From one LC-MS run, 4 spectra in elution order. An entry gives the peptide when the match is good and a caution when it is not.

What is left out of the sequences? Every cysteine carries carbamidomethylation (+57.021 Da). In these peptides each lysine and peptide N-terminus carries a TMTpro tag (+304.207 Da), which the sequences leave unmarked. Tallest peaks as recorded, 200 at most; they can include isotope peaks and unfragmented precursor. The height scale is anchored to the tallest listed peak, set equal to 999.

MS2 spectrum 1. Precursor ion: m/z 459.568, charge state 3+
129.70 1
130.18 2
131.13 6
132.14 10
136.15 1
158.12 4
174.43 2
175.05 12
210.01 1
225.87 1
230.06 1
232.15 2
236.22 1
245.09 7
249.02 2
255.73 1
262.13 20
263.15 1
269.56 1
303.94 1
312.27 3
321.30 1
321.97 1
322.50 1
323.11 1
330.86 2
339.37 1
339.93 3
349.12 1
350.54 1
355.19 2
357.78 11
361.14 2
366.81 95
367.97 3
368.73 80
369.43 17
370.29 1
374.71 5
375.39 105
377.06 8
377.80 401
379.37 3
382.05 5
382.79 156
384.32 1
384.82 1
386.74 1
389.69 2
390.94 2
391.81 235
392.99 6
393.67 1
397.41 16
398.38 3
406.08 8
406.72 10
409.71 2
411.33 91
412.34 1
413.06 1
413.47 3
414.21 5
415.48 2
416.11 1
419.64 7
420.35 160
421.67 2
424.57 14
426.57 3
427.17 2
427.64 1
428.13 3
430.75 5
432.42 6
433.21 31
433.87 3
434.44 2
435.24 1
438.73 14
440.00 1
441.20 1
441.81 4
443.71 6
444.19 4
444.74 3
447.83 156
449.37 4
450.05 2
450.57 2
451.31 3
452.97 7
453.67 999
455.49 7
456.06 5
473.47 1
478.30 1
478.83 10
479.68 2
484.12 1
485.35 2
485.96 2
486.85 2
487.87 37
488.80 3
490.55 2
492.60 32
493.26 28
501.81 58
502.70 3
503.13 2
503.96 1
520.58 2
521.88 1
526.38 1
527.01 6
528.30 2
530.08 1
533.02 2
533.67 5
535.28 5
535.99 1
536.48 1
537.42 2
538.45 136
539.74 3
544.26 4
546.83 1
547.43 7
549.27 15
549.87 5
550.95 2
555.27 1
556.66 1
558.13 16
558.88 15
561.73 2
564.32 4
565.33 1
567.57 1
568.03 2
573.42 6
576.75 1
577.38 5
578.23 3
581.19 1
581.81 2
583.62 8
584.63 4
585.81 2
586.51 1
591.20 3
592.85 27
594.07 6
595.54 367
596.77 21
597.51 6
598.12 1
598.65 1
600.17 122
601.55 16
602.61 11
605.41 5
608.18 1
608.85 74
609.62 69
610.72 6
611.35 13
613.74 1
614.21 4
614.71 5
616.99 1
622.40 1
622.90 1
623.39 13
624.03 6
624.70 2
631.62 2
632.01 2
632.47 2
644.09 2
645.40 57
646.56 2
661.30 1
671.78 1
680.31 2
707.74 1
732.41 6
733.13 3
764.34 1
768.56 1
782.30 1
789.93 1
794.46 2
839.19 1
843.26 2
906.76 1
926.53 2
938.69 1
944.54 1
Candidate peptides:
  QD(-18.01)DHGYISR - 55%
  QDD(-18.01)HGYISR - 35%
The doubt is over which residue is modified.
Peak labels for the leading candidate:
366.81 → y6 2+
375.39 → y3
382.79 → b4-H2O 2+
391.81 → b4 2+
411.33 → b5-H2O 2+
420.35 → b5 2+
433.21 → b1
453.67 → p-H2O 3+
501.81 → b6 2+
538.45 → y4
592.85 → b8-H2O 2+
595.54 → y5
645.40 → b3
646.56 → b3 isotope

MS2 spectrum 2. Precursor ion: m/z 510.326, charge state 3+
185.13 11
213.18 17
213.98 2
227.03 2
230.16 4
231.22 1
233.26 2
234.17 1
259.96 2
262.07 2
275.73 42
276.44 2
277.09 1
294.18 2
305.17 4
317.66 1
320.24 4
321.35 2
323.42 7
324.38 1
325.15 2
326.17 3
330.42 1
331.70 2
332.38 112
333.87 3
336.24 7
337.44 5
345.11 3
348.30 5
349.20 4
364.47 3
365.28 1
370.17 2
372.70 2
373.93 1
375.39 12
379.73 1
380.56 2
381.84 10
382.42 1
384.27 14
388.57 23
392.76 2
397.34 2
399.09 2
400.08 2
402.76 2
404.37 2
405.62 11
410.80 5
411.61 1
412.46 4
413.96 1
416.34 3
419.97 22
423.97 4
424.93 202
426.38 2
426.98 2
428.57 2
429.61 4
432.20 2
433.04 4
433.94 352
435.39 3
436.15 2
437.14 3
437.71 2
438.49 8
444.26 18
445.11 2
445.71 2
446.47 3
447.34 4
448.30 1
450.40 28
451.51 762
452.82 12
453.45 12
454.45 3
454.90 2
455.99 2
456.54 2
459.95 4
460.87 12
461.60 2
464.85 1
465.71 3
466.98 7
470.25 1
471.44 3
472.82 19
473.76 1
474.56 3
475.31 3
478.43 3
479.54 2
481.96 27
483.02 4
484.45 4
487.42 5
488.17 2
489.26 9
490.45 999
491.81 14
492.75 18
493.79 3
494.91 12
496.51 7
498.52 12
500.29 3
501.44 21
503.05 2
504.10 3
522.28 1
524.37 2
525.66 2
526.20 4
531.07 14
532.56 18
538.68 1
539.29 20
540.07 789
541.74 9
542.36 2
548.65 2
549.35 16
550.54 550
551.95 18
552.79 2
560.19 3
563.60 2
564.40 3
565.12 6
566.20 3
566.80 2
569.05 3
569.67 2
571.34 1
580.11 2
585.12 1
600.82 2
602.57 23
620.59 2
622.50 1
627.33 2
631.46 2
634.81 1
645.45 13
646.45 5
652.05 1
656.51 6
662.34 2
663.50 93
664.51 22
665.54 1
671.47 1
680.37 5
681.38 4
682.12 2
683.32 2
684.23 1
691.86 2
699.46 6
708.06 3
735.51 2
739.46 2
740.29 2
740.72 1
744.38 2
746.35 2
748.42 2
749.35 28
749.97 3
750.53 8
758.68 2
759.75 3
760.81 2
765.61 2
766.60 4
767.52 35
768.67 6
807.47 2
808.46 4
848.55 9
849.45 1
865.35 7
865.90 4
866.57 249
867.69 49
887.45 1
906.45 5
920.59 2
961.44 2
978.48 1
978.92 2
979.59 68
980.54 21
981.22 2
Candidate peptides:
  FIDSVLVK - 99%
Mods: only the fixed ones
Formula: C60[13C]14H123N11[15N]4O18
Share of listed intensity explained: 84%
Bond coverage: 5 of 7
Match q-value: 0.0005
Cleavage: one end was not made by the enzyme
Order not fixed by the main ion series: I2-S4
Peak labels:
275.73 → y2 2+
332.38 → y3 2+
424.93 → b5-H2O 2+
433.94 → b5 2+
451.51 → y1
490.45 → b6 2+
539.29 → y7 2+
540.07 → b7 2+
550.54 → y2
663.50 → y3
664.51 → y3 isotope
749.35 → b4-H2O
767.52 → b4
768.67 → b4 isotope
866.57 → b5
867.69 → b5 isotope
979.59 → b6
980.54 → b6 isotope

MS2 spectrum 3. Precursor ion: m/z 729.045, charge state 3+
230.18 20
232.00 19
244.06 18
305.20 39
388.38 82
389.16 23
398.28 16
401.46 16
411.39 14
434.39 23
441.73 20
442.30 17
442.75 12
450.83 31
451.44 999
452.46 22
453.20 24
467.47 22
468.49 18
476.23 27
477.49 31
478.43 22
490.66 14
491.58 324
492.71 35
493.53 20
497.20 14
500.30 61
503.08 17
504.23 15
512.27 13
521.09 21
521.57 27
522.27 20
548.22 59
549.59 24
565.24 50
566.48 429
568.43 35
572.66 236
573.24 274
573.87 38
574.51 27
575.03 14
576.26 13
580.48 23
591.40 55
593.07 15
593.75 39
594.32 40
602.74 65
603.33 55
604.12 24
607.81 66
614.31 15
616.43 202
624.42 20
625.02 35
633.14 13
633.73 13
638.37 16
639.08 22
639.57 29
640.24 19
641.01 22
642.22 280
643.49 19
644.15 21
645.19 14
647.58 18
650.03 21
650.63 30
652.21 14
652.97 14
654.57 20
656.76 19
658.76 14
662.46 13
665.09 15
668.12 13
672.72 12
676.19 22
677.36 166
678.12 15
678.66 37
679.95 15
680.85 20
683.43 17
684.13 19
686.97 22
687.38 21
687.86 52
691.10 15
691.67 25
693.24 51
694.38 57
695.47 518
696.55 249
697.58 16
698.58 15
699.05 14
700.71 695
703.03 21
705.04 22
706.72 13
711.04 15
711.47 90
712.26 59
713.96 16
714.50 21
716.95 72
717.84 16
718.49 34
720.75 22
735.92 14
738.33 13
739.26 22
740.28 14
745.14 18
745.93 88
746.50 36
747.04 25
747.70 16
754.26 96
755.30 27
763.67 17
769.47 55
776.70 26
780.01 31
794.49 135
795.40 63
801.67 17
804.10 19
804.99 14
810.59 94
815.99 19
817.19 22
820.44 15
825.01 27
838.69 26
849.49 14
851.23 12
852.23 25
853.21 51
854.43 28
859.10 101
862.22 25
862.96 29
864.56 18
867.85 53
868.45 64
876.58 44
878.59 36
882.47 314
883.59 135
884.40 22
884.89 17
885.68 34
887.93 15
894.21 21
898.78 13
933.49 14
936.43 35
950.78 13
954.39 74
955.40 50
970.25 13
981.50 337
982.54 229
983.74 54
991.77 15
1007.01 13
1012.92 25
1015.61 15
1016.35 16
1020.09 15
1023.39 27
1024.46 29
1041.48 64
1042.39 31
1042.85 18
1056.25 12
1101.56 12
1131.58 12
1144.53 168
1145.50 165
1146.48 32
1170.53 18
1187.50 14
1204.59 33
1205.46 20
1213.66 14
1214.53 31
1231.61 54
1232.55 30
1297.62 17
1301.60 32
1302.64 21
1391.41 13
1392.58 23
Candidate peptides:
  MEFGIVYSCVEDK - 99%
Mods: only the fixed ones
Formula: C85[13C]14H155N17[15N]4O29S2
Share of listed intensity explained: 45%
Bond coverage: 10 of 12
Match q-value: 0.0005
Cleavage: one end was not made by the enzyme
Order not fixed by the main ion series: M1-E2, F3-G4
Peak labels:
451.44 → y1
452.46 → y1 isotope
491.58 → b6 2+
565.24 → b2
566.48 → y2
573.24 → b7 2+
616.43 → b8 2+
677.36 → y3-H2O
695.47 → y3
745.93 → b10 2+
769.47 → b4
794.49 → y4
795.40 → y4 isotope
810.59 → b11 2+
859.10 → b12-H2O 2+
882.47 → b5
883.59 → b5 isotope
981.50 → b6
982.54 → b6 isotope
1041.48 → y6
1042.39 → y6 isotope
1144.53 → b7
1204.59 → y7
1205.46 → y7 isotope
1231.61 → b8
1232.55 → b8 isotope

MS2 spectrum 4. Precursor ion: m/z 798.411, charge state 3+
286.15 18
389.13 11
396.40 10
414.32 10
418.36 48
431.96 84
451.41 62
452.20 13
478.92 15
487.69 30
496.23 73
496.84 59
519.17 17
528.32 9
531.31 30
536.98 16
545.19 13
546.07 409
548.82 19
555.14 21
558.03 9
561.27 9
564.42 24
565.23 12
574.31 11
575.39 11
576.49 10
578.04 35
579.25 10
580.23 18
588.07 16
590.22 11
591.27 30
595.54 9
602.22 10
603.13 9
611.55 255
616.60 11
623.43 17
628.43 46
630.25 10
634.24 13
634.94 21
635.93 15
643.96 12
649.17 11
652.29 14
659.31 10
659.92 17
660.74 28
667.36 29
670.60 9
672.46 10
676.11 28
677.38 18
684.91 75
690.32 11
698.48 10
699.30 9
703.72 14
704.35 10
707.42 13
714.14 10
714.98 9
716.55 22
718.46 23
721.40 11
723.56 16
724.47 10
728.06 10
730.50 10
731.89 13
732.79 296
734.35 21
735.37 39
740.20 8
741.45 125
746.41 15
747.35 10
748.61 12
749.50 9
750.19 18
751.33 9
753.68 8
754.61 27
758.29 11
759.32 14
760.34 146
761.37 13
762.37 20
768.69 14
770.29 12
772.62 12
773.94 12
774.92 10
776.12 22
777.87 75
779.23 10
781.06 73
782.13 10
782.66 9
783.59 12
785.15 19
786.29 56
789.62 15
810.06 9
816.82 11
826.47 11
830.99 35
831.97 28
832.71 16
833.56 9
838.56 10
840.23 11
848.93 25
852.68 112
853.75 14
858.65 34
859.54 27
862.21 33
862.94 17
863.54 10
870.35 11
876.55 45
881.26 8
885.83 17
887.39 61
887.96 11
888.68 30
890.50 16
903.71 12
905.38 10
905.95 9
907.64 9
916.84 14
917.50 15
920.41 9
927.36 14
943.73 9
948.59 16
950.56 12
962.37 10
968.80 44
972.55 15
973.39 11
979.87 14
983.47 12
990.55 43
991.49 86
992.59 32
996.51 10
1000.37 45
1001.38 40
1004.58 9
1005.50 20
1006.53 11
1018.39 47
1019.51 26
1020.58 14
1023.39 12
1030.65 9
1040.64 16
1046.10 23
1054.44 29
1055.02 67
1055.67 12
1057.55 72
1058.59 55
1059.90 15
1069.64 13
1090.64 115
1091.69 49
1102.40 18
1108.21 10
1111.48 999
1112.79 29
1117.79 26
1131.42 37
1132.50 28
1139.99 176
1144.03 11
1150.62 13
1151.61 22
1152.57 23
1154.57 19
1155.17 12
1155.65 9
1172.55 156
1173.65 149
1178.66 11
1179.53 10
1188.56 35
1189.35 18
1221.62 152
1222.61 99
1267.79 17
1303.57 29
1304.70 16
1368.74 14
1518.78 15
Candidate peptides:
  ITGTNAEVMPAQWEFQIGP - 90%
Mods: only the fixed ones
Formula: C102[13C]7H166N24[15N]2O32S
Share of listed intensity explained: 41%
Bond coverage: 10 of 18
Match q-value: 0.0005
Cleavage: one end was not made by the enzyme
Order not fixed by the main ion series: T2-A6, P10-Q12, E14-F15, Q16-I17
Peak labels:
418.36 → b1
431.96 → b6 2+
546.07 → b8 2+
611.55 → b9 2+
852.68 → b13 2+
876.55 → y7
990.55 → b15 2+
991.49 → b7
992.59 → b7 isotope
1090.64 → b8
1091.69 → b8 isotope
1111.48 → b17 2+
1139.99 → b18 2+
1172.55 → y10
1221.62 → b9
1222.61 → b9 isotope
1303.57 → y11
1304.70 → y11 isotope

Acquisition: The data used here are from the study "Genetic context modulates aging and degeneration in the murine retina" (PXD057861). The sample originates from Mus musculus. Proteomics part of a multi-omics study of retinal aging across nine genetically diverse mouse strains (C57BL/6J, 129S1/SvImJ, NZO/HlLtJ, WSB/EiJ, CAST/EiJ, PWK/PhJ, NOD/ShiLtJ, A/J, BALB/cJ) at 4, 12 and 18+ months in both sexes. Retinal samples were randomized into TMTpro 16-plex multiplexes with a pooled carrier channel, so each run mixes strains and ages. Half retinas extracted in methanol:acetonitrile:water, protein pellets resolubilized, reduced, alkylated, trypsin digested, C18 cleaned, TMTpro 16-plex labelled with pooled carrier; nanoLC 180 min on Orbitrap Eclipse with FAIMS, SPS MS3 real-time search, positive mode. The sample: material: retina; mixed conditions: nine mouse strains at 4, 12 and 18 months, both sexes, plus pooled carrier channel. Protein digestion was performed with trypsin. MS2 spectra: CID, acquired on Orbitrap Eclipse. Fragment masses are of low resolution, good to about 0.5 m/z.